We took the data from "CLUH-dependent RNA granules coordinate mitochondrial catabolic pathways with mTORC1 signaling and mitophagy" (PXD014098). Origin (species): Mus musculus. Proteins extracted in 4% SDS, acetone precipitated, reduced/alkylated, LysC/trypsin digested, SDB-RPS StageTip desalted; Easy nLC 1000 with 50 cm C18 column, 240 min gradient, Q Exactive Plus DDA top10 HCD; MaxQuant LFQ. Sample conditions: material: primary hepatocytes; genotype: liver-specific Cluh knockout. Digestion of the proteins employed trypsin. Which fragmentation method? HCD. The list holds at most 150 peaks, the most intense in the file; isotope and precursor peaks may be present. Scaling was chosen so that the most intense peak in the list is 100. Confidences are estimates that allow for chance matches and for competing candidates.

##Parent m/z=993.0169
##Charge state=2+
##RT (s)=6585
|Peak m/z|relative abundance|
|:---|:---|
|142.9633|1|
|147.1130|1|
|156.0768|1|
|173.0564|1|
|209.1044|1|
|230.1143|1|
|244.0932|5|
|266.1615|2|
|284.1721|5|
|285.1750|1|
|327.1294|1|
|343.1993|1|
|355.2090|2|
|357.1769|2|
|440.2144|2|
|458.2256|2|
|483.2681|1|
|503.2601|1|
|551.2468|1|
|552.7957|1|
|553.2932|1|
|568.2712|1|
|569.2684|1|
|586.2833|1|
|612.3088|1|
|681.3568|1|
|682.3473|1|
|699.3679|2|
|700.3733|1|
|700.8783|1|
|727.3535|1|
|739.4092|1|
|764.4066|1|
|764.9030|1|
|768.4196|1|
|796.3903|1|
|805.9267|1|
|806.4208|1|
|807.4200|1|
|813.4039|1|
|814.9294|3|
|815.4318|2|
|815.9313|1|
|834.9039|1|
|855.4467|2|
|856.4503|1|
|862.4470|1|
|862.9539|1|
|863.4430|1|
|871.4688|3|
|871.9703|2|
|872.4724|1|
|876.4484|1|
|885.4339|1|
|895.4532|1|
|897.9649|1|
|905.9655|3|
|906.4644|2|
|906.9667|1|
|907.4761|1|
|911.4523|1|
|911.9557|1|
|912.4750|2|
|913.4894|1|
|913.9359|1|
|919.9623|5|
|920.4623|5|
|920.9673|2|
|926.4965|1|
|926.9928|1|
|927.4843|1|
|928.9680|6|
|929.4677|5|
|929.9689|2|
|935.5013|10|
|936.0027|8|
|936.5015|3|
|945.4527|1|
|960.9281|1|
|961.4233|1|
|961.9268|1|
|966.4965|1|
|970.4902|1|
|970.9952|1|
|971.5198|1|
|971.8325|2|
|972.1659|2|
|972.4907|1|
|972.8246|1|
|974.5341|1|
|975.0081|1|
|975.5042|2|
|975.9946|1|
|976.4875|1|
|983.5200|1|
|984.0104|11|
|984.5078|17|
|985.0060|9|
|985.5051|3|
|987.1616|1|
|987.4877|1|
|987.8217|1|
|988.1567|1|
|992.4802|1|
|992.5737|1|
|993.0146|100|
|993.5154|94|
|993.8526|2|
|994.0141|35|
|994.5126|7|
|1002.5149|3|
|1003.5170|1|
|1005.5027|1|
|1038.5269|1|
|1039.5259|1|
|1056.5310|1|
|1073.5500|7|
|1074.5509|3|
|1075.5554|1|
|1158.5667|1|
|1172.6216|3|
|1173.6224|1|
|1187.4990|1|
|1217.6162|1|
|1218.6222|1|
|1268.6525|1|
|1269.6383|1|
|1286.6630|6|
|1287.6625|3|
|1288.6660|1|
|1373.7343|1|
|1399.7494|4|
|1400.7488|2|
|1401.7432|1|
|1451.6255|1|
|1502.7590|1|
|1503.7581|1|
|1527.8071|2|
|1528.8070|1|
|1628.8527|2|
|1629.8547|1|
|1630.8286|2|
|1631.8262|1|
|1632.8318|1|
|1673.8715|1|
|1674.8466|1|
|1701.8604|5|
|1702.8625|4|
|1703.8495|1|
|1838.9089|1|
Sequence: DGALTQLNVAFSREQAHK (0.99)
PTMs: none | Mass error: +3.3 ppm | Matched intensity: 87% | Bond coverage: 17 of 17 | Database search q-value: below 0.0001 | Neutral mass: 1984.019 Da
Fragment annotation:
- 147.1130: y1
- 284.1721: y2
- 355.2090: y3
- 483.2681: y4
- 612.3088: y5
- 768.4196: y6
- 855.4467: y7
- 1002.5149: y8
- 1073.5500: y9
- 1172.6216: y10
- 1286.6630: y11
- 1399.7494: y12
- 1527.8071: y13
- 764.4066: y13^2+
- 1628.8527: y14
- 814.9294: y14^2+
- 871.4688: y15^2+
- 935.5013: y17^2+
- 173.0564: b2
- 244.0932: b3
- 357.1769: b4
- 458.2256: b5
- 586.2833: b6
- 699.3679: b7
- 813.4039: b8
- 912.4750: b9
- 983.5200: b10
- 1217.6162: b12
- 1502.7590: b14
- 1630.8286: b15
- 1701.8604: b16
- 1838.9089: b17
- 919.9623: b17^2+
- 266.1615: y2-H2O
- 1056.5310: y9-NH3
- 1268.6525: y11-H2O
- 1269.6383: y11-NH3
- 805.9267: y14-H2O^2+
- 926.4965: y17-H2O^2+
- 440.2144: b5-H2O
- 568.2712: b6-H2O
- 681.3568: b7-H2O
- 682.3473: b7-NH3
- 796.3903: b8-NH3
- 895.4532: b9-NH3
- 966.4965: b10-NH3
- 911.4523: b17-NH3^2+
- 1673.8715: a16
- 984.0104: parent-H2O^2+
- 984.5078: parent-NH3^2+
- 993.0146: parent^2+
- 209.1044: internal AH
- 230.1143: internal TQ
- 343.1993: internal LTQ
- 285.1750: y2 isotope
- 700.3733: b7 isotope
- 764.9030: y13^2+ isotope
- 815.4318: y14^2+ isotope
- 815.9313: y14^2+ 2nd isotope
- 856.4503: y7 isotope
- 871.9703: y15^2+ isotope
- 872.4724: y15^2+ 2nd isotope
- 911.9557: b17-NH3^2+ isotope
- 920.4623: b17^2+ isotope
- 920.9673: b17^2+ 2nd isotope
- 926.9928: y17-H2O^2+ isotope
- 936.0027: y17^2+ isotope
- 936.5015: y17^2+ 2nd isotope
- 985.0060: parent-NH3^2+ isotope
- 985.5051: parent-NH3^2+ 2nd isotope
- 993.5154: parent^2+ isotope
- 994.0141: parent^2+ 2nd isotope
- 994.5126: parent^2+ 3rd isotope
- 1003.5170: y8 isotope
- 1074.5509: y9 isotope
- 1075.5554: y9 2nd isotope
- 1173.6224: y10 isotope
- 1218.6222: b12 isotope
- 1287.6625: y11 isotope
- 1288.6660: y11 2nd isotope
- 1400.7488: y12 isotope
- 1401.7432: y12 2nd isotope
- 1503.7581: b14 isotope
- 1528.8070: y13 isotope
- 1629.8547: y14 isotope
- 1631.8262: b15 isotope
- 1632.8318: b15 2nd isotope
- 1702.8625: b16 isotope